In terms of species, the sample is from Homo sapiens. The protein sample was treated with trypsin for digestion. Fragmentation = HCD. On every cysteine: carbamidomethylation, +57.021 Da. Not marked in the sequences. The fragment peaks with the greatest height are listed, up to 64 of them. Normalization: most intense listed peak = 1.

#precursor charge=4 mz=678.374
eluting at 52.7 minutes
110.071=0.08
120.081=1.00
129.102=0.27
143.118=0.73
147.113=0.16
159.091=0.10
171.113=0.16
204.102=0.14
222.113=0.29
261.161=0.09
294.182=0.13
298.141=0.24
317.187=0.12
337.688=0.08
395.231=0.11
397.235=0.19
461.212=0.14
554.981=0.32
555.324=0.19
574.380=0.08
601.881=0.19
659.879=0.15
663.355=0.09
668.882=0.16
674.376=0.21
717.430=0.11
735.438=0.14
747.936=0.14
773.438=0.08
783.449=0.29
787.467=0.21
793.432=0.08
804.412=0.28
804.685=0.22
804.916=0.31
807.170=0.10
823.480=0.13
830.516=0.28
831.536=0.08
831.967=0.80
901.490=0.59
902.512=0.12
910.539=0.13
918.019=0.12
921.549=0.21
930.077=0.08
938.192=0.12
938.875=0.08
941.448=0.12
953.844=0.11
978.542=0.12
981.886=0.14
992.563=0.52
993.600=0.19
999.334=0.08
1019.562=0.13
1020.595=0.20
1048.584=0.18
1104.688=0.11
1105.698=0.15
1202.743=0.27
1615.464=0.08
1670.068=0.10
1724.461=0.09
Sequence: GAFRIEINFPAEYPFKPPKITFK [99%]
PTMs: none
Molecular formula: C133H196N30O31
Cleavages seen: 11 of 22
Organism: Homo sapiens
Precursor neutral mass: 2709.467 Da
Matched peaks: y1+ = 147.11, y2+ = 294.18, y3+ = 395.23, y7+ = 830.52, y9+ = 1105.70, y10+ = 1202.74, y12++ = 747.94, y13++ = 783.45, y14++ = 831.97, y14+++ = 554.98, b6++ = 337.69, b8+ = 901.49, y1-H2O+ = 129.10, int(PAE) = 298.14, imm. F = 120.08